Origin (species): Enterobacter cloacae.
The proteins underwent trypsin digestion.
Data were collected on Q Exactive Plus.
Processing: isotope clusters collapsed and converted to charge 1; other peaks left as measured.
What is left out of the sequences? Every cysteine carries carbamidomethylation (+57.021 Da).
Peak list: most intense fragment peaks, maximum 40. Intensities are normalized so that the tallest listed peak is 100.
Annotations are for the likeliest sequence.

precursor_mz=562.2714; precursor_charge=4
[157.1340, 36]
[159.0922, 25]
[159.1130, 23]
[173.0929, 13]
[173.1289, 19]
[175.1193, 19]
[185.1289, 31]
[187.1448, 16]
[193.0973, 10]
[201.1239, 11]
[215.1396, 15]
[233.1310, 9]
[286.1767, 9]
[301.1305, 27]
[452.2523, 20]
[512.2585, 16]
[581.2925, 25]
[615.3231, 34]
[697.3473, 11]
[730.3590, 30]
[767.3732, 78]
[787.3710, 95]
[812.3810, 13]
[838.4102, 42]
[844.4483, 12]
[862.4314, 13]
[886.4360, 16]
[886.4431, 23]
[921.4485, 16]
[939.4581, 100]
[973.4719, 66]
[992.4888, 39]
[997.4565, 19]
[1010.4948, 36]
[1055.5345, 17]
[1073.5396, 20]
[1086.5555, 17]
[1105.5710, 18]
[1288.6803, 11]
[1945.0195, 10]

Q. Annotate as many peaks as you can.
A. y(1) +R 175.1193, y(5) 615.3231, y(7) +GD 787.3710, y(8) +V 886.4360, y(9) +S 973.4719, y(10) +L 1086.5555, b(2) +YH 301.1305, b(5) +PLW 697.3473, b(6) +D 812.3810, b(8) +QG 997.4565, imm W 159.0922

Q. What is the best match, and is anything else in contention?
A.
1. YHPLWDQGYLSVGDTHTTR [99%]

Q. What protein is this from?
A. Phosphoadenosine 5'-phosphosulfate reductase (cysH, A0A7H8UDR4), residues 201 to 219.

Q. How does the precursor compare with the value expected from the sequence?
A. Theoretical m/z = 562.2711, thus error = +0.6 ppm.